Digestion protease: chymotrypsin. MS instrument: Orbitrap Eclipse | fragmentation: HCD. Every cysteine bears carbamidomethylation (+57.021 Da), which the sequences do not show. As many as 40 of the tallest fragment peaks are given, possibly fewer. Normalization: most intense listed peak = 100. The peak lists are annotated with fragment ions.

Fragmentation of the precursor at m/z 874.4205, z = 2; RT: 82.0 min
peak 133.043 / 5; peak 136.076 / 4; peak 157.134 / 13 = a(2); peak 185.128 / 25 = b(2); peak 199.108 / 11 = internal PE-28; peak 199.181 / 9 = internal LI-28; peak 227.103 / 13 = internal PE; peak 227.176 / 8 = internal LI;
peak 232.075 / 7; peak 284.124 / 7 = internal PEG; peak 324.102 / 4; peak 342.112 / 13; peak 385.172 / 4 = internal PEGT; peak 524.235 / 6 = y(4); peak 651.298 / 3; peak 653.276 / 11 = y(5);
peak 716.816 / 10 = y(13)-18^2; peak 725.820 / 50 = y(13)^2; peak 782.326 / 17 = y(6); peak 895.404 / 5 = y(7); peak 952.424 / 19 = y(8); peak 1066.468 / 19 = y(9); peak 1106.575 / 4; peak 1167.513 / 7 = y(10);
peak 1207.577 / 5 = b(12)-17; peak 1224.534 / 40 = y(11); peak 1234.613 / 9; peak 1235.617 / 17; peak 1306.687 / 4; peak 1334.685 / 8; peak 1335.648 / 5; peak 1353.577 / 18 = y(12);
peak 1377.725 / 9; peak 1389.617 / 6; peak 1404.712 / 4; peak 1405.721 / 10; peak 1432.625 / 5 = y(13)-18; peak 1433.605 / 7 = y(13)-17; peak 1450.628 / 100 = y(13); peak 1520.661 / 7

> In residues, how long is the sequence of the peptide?
16 residues in total.

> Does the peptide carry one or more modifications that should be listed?
No reportable modification.

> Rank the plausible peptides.
ALIPEGTNGIEERMSM - secure, 99%

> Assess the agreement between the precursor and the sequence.
Compared with the calculated m/z (874.4213), the error amounts to -0.9 ppm.

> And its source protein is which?
Dihydropyrimidinase-related protein 4 (DPYSL4, O14531), residues 349 to 364.

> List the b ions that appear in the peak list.
b2.

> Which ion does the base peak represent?
You are looking at y(13) at m/z 1450.628, which corresponds to the last 13 residues (PEGTNGIEERMSM), charge 1+.